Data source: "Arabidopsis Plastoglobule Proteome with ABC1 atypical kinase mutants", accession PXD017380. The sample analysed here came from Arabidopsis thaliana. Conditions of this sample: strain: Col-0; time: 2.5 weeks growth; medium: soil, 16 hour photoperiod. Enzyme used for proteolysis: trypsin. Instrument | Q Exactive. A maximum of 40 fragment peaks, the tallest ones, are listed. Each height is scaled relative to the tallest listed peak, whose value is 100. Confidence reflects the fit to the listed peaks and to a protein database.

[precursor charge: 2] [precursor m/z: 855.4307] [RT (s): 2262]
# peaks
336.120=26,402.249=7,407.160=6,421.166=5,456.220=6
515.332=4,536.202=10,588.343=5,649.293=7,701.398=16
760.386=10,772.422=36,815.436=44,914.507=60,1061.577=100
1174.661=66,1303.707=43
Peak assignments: 402.249 is y3, 515.332 is y4, 701.398 is y6, 815.436 is y7, 914.507 is y8, 1061.577 is y9, 1174.661 is y10, 1303.707 is y11, 336.120 is b3, 407.160 is b4, 536.202 is b5, 649.293 is b6
Plausible peptides:
* DYGAELFVNGEIVQR - almost certain
Modifications: none; Elemental formula: C76H116N20O25; Explained intensity: 86%; Precursor neutral mass: 1708.847 Da